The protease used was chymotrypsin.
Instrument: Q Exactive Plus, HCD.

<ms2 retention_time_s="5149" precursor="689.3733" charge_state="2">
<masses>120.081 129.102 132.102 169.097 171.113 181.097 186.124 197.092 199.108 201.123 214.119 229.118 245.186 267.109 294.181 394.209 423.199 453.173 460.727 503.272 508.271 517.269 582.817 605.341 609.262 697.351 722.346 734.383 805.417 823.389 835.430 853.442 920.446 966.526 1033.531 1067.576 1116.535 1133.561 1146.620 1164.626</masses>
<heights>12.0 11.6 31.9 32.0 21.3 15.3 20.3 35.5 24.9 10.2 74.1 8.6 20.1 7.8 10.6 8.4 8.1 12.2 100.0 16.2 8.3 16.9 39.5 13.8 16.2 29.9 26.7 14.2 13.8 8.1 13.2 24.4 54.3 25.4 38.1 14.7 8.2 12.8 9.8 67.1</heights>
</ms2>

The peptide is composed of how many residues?
Residues: 13.

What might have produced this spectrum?
VNPTLGVHEADLL
Assignment confidence: 99%

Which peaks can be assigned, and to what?
132.102 -> y1, 171.113 -> LG internal, 181.097 -> PT-18 internal, 186.124 -> a2, 197.092 -> b2-17, 199.108 -> PT internal, 201.123 -> DL-28 internal, 214.119 -> b2, 229.118 -> DL internal, 245.186 -> y2, 267.109 -> HE internal, 394.209 -> b4-18, 423.199 -> GVHE internal, 453.173 -> HEAD internal, 582.817 -> y11^2+, 605.341 -> PTLGVH internal, 697.351 -> y6, 835.430 -> y8-18, 853.442 -> y8, 966.526 -> y9, 1067.576 -> y10, 1116.535 -> b11-17, 1133.561 -> b11, 1146.620 -> y11-18, 1164.626 -> y11

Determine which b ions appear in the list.
b2 and b11.

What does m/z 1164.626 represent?
At m/z 1164.626: y11, corresponding to the last 11 residues (PTLGVHEADLL), charge 1+.

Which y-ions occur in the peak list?
y1, y2, y6, y8, y9, y10 and y11.